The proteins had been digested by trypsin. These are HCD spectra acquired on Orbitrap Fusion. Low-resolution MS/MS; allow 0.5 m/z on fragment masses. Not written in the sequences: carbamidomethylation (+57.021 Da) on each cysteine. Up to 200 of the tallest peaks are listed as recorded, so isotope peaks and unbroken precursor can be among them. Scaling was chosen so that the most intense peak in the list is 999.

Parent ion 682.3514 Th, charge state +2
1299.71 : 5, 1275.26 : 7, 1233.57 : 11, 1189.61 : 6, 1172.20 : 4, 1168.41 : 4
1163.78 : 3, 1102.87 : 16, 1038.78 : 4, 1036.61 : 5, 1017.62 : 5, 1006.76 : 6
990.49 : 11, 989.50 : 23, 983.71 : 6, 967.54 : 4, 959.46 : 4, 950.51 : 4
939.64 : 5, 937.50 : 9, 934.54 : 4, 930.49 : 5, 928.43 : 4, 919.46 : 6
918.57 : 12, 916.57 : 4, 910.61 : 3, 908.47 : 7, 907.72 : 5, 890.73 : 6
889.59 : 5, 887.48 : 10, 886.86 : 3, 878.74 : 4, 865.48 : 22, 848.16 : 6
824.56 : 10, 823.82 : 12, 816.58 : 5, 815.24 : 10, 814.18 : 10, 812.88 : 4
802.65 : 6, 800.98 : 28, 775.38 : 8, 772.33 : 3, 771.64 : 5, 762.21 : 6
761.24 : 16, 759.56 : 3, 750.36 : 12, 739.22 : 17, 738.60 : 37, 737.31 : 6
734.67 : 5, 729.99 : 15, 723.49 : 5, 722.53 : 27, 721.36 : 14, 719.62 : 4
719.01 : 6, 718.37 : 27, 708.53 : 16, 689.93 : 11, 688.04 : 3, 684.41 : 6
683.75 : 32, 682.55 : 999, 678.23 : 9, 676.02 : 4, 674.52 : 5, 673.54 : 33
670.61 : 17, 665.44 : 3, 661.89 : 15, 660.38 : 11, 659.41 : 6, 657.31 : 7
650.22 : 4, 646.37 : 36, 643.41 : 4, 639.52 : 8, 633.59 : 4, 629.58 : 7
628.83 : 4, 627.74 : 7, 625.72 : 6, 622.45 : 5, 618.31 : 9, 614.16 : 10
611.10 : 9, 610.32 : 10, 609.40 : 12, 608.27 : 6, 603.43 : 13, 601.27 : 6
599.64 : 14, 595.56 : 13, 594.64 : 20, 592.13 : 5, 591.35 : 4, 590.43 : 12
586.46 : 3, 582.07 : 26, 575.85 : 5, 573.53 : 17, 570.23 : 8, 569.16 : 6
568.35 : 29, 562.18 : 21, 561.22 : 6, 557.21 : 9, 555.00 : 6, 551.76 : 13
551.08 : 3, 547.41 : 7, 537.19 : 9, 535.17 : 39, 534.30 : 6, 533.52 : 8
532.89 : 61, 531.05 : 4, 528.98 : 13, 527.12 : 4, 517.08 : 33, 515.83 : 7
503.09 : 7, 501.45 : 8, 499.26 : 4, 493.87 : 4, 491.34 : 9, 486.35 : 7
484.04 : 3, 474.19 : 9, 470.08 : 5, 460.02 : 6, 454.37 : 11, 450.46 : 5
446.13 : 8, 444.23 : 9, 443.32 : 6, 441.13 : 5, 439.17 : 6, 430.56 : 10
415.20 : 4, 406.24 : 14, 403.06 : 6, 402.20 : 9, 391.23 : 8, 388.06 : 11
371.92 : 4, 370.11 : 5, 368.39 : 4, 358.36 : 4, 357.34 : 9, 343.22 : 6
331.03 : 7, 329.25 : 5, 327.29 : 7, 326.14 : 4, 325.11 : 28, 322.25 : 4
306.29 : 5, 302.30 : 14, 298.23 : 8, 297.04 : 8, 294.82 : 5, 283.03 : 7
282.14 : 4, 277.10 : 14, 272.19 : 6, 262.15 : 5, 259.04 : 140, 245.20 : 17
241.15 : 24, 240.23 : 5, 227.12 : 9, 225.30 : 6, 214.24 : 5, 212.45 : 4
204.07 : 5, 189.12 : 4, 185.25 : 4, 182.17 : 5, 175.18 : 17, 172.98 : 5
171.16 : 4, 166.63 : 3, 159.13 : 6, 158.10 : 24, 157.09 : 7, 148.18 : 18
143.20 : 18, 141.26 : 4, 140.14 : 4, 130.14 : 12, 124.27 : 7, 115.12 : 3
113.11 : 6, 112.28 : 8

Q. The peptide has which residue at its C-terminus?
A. R (arginine).

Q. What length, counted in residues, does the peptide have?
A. Number of residues: 12.

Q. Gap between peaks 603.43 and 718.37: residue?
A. For a gap of 114.94, the match is aspartate (D), with residue mass 115.03.

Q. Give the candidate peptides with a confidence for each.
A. LADRFDAEALSR
Confidence: secure

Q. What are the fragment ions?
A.
y1	175.18
y2	262.15
y6	646.37
y7	761.24
y8	908.47
y9^2	532.89
y10^2	590.43
b5	603.43
b6	718.37
b8	918.57
b9	989.50
b11	1189.61
y1-NH3	158.10
y2-NH3	245.20
b3-H2O	282.14
a3	272.19
prec-H2O^2	673.54
y7 13C	762.21
b8 13C	919.46
b9 13C	990.49

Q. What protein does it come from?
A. DUF58 domain-containing protein (TK0001_1310, A0A2N9AKY3), residues 275 to 286 (shared; other genes: 2).

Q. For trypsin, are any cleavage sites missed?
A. 1, after R4.

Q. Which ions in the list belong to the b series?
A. b5, b6, b8, b9 and b11.

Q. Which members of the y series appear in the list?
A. y1, y2, y6, y7, y8, y9 and y10.